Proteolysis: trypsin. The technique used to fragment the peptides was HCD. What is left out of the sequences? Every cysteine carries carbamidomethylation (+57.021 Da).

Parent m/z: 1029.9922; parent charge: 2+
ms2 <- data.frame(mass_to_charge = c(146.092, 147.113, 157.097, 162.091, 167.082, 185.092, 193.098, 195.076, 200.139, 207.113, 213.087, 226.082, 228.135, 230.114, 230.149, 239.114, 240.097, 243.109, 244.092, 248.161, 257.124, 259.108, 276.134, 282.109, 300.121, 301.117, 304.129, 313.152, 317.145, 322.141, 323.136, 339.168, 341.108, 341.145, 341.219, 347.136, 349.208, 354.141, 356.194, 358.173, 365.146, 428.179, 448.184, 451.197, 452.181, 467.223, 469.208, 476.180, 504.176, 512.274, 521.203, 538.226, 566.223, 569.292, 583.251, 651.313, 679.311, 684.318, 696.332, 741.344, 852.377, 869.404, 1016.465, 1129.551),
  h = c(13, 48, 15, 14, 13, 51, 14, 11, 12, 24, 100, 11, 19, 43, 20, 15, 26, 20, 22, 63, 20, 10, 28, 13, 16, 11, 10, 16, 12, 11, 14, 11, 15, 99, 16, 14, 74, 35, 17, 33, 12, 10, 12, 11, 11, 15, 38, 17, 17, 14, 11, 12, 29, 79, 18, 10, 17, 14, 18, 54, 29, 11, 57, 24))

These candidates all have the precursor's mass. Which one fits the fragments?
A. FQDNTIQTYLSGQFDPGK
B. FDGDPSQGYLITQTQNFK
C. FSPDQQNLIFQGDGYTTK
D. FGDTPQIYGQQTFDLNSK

C
Matched b and y ions by option: 2 for A, 1 for B, 10 for C and 1 for D.

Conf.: 0.99
Annotated peaks:
m/z 341.145: internal PDQ
m/z 569.292: y5
m/z 349.208: y3
m/z 248.161: y2
m/z 1016.465: y9
m/z 741.344: y7
m/z 147.113: y1
m/z 852.377: y8-NH3
m/z 1129.551: y10
m/z 207.113: a2
m/z 230.149: y2-H2O
m/z 696.332: internal PDQQNL
m/z 583.251: internal PDQQN
m/z 356.194: internal QNL
m/z 341.219: internal NLI
m/z 300.121: internal SPD
m/z 512.274: y4
m/z 684.318: y6
m/z 282.109: internal SPD-H2O
m/z 448.184: internal FQGD
m/z 869.404: y8
m/z 322.141: internal GYT
m/z 301.117: internal QGD
m/z 428.179: internal SPDQ
m/z 304.129: internal GYT-H2O